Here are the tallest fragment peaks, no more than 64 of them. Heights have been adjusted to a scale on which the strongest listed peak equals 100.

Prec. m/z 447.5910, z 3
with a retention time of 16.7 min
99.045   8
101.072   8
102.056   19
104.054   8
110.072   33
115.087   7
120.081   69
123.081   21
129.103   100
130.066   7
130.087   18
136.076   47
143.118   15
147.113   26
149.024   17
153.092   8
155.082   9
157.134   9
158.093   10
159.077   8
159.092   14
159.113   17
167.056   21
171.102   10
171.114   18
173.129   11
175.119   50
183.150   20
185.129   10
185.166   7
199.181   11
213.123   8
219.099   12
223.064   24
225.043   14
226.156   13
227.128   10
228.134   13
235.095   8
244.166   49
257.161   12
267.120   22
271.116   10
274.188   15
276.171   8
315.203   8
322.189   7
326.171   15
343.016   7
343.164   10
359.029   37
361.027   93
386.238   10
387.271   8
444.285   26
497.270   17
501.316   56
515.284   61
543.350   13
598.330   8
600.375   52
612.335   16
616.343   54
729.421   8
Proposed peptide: KSVAEPLDGGLVR (99%)
Elemental formula: C58H101N17O19 | Error: +3.9 ppm | Share of listed intensity explained: 29% | Source protein: Uncharacterized protein (NITMOv2_0249, A0A0K2G6W1) | Protein positions: 46-58 | Organism: Nitrospira moscoviensis
Fragment matches: 515.284: b5, 501.316: y5, 616.343: y6, 175.119: y1, 102.056: immonium E, 497.270: b5-H2O, 612.335: b6, 326.171: PLD internal, 274.188: y2, 228.134: GGL internal, 257.161: y2-NH3, 386.238: b4, 158.093: y1-NH3, 343.164: LDGG internal, 729.421: y7, 598.330: y6-H2O, 315.203: b3, 387.271: y3

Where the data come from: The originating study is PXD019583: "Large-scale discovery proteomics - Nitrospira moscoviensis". Source species: Nitrospira moscoviensis. The sample: strain: M-1; genome: NZ_CP011801.1; material: cells; medium: NOB mineral salts medium with nitrite; setting: membrane bioreactor, steady state; extract: membrane protein fraction (DDM solubilised). Proteins were subjected to digestion with trypsin. MS/MS acquired on Q Exactive.